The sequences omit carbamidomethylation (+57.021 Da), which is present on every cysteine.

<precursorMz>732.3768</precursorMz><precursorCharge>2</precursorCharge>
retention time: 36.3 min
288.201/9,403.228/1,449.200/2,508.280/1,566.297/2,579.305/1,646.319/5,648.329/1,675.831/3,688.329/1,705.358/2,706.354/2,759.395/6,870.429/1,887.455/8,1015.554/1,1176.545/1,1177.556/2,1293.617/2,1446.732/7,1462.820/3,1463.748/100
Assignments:
y2 288.201
y3 403.228
y5 646.319
y6 759.395
y7 887.455
y8 1015.554
y8(2+) 508.280
y11(2+) 675.831
b4 449.200
b6 705.358
b10 1176.545
y7-17 870.429
b6-17 688.329
p 1463.748
Suggested sequence: LGYDKQLNEDLR 0.99
Chemical formula: C63H102N18O22; Precursor error: -1.7 ppm; Bonds covered: 7 of 11; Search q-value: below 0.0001; Source protein: Porin (SAMN05444388_101124, A0A1M5FVJ1); Position in protein: 255-266; Organism: Flavobacterium johnsoniae; Neutral mass: 1462.739 Da; Residues the ladder does not order: G2-D4, N8-E9, L11-R12

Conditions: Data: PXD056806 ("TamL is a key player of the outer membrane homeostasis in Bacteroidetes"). Organism: Flavobacterium johnsoniae. Proteins were cut into peptides with trypsin. Instrument used: timsTOF Pro.